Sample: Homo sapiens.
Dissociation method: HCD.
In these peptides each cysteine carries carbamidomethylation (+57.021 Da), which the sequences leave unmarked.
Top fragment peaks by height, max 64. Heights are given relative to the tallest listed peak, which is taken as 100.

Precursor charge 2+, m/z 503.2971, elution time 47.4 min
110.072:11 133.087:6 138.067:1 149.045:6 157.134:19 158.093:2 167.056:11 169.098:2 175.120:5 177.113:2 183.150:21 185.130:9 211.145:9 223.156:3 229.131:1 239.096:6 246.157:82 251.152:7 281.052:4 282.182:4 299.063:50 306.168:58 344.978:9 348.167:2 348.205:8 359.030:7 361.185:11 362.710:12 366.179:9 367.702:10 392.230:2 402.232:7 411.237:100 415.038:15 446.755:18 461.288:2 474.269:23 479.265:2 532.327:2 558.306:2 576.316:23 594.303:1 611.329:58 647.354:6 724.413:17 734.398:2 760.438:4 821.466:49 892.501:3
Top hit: LAPLHLDAR
Reliability: 99%
Modified residues: none; Monoisotopic mass: 1004.5767 Da; Bond coverage: 8 of 8; Species: Homo sapiens
Marked peaks:
110.072 11 immonium H
133.087 6 none
138.067 1 none
149.045 6 none
157.134 19 a2
158.093 2 y1-NH3
167.056 11 none
169.098 2 int(AP)
175.120 5 y1
177.113 2 none
183.150 21 int(PL-CO)
185.130 9 b2
211.145 9 int(PL)
223.156 3 int(LH-CO)
229.131 1 y2-NH3
239.096 6 none
246.157 82 y2
251.152 7 int(LH)
281.052 4 none
282.182 4 b3
299.063 50 none
306.168 58 y5(2+)
344.978 9 none
348.167 2 none
348.205 8 int(PLH)
359.030 7 none
361.185 11 y3
362.710 12 y6(2+)
366.179 9 int(HLD)
367.702 10 none
392.230 2 none
402.232 7 y7-H2O(2+)
411.237 100 y7(2+)
415.038 15 none
446.755 18 y8(2+)
461.288 2 int(PLHL)
474.269 23 y4
479.265 2 int(LHLD)
532.327 2 b5
558.306 2 none
576.316 23 int(PLHLD)
594.303 1 y5-NH3
611.329 58 y5
647.354 6 int(PLHLDA)
724.413 17 y6
734.398 2 none
760.438 4 b7
821.466 49 y7
892.501 3 y8